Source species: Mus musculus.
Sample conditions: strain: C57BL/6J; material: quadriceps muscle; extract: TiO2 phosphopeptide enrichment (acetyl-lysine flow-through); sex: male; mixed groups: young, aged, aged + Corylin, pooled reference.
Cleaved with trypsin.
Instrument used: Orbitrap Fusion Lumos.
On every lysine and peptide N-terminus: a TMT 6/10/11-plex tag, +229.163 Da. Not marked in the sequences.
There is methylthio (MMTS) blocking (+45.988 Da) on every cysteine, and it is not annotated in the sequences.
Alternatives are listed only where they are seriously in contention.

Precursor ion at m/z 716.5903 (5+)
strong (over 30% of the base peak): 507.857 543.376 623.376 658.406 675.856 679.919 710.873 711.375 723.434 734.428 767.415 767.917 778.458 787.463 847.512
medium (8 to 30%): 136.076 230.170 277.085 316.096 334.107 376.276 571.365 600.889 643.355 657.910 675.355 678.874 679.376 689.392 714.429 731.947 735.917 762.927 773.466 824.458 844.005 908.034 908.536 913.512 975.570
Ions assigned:
- tag ion, 230.17
- y1, 376.28
- y5^2, 507.86
- y6^2, 543.38
- b3, 571.37
- y7^2, 600.89
- y8^2, 657.91
- b6-H2O, 908.54
Leading candidate: IVENLQSFNEITAM[Oxidation]TGDGVNDAPALKK
Confidence in the match: 60%
Observed mass: 3577.915 Da